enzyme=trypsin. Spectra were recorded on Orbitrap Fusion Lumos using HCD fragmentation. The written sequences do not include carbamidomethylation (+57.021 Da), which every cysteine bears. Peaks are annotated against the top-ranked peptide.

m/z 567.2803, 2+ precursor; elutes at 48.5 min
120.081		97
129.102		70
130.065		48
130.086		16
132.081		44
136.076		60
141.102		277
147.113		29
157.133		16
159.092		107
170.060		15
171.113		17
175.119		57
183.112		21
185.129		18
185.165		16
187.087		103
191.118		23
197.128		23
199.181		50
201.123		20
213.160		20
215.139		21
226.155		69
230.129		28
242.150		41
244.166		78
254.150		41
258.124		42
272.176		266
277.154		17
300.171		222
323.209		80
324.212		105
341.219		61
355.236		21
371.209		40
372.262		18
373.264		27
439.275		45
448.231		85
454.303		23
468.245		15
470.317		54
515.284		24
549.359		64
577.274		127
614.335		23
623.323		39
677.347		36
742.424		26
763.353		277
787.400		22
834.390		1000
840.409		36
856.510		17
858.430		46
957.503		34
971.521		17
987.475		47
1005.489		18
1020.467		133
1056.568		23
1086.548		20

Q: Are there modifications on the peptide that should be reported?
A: None to report.

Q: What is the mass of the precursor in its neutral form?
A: Using (m/z − 1.00728) × 2, the mass is 1132.546 Da.

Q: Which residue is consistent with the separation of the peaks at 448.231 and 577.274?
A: That is a gap of 129.043, so it matches glutamate (E) (residue mass 129.043).

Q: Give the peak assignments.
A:
175.119,y1+
448.231,y3+
577.274,y4+
763.353,y5+
834.390,y6+
1020.467,y7+
300.171,b2+
371.209,b3+
272.176,a2+
230.129,internal-WA-CO
258.124,internal-WA
159.092,imm W

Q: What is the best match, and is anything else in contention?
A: LWAWESWR, 99%

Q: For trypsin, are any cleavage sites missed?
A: It has none.

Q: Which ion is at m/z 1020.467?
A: For m/z 1020.467, the assignment is y7+: the last 7 residues (WAWESWR), charge 1+.

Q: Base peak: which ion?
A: It is y6+ at m/z 834.390: the last 6 residues (AWESWR), charge 1+.

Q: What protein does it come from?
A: Angiotensin-converting enzyme 2 (ACE2, Q9BYF1), residues 162 to 169.